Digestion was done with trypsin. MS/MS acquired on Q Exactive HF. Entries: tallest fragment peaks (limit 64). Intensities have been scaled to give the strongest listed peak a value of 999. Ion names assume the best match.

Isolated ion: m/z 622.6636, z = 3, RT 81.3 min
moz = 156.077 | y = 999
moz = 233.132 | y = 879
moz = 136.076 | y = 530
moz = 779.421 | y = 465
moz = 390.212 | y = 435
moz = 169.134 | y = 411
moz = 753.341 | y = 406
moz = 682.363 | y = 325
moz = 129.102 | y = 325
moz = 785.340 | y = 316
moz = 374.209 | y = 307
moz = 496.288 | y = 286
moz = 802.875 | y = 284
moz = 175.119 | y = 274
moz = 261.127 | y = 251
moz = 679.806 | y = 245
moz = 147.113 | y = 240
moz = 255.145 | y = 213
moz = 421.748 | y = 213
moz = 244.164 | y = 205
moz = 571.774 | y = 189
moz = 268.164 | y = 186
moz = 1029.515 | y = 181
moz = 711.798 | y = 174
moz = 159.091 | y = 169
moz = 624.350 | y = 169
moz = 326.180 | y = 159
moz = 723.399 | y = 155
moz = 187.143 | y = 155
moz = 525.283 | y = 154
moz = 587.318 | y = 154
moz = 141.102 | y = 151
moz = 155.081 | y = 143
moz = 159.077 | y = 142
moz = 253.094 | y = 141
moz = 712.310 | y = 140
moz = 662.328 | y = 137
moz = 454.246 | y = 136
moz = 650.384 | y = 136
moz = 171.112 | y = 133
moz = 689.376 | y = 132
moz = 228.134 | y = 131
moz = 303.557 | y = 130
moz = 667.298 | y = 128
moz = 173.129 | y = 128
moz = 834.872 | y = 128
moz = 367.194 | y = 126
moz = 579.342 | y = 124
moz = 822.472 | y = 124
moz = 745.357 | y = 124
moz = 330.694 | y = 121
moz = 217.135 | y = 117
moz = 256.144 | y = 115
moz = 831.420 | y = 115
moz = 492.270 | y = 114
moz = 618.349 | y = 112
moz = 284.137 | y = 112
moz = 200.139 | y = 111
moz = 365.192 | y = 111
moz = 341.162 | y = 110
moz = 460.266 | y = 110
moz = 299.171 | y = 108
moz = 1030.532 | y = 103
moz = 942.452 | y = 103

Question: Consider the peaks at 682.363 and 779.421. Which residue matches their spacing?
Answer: A difference of 97.058 is observed; it matches proline (P), residue mass 97.053.

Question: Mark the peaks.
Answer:
- Imm-Y, 136.076
- y1, 156.077
- Imm-W, 159.091
- internal-GL, 171.112
- a2, 233.132
- y2, 255.145
- internal-PW-CO, 256.144
- b2, 261.127
- internal-PW, 284.137
- y3, 326.180
- internal-PWG, 341.162
- internal-NHL, 365.192
- b3, 374.209
- y7^2, 390.212
- internal-PWGL, 454.246
- y5, 496.288
- internal-PWGLA, 525.283
- b5, 587.318
- internal-PWGLAV, 624.350
- y6, 682.363
- y7, 779.421
- y9, 1029.515

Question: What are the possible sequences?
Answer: M(+15.99)ILVNHLSYPWGLAVH, 99%

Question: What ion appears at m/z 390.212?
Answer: The peak at m/z 390.212 comes from y7^2, that is, the last 7 residues (PWGLAVH), charge 2+.

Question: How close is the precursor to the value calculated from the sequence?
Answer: Calc. m/z 622.6625, error +1.7 ppm.

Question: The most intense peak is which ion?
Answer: Peak at m/z 156.077, assigned y1: the last residue (H), charge 1+.

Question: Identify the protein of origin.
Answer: Low-density lipoprotein receptor-related protein 2 (LRP2, F1N6H1), residues 1951 to 1966.